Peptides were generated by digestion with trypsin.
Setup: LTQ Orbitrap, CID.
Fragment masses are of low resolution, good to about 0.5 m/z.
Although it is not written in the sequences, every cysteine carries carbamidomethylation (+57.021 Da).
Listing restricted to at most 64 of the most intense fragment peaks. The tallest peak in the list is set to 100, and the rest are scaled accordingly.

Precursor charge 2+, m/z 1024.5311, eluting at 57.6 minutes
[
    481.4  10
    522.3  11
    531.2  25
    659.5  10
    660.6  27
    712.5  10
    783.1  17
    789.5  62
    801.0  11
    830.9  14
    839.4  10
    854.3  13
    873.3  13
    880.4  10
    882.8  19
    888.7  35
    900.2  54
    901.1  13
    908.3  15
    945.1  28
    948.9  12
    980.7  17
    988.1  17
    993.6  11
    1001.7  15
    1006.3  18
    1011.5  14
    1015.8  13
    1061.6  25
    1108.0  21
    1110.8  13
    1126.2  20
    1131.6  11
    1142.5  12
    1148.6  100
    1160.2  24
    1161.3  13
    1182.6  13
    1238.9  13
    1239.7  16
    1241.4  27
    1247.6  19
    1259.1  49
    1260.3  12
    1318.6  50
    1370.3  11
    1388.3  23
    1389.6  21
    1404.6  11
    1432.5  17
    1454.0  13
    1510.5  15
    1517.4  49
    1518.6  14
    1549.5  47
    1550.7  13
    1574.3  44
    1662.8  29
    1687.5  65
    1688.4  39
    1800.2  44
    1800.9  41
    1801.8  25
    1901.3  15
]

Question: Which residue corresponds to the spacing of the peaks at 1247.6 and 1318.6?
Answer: Measured gap 71.0 versus residue mass 71.0: a match to alanine (A).

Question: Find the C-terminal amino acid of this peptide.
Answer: Lysine, written K.

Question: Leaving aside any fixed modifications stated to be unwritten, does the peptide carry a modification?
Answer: Modifications to report: none.

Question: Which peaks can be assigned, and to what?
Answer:
y5	531.2
b9-H2O	783.1
y7	789.5
b9	801.0
b10	900.2
b10 iso1	901.1
b11-H2O	1011.5
b12-H2O	1142.5
y10	1148.6
b12	1160.2
b12 iso1	1161.3
b13-H2O	1241.4
y11	1247.6
y12	1318.6
y13	1389.6
b15	1517.4
b15 iso1	1518.6
y14	1549.5
b16	1574.3
y15	1662.8
b17	1687.5
b17 iso1	1688.4
b18	1800.9
b18 iso1	1801.8

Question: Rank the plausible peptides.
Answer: TAAAAICAAVEMVEEGLITK [secure]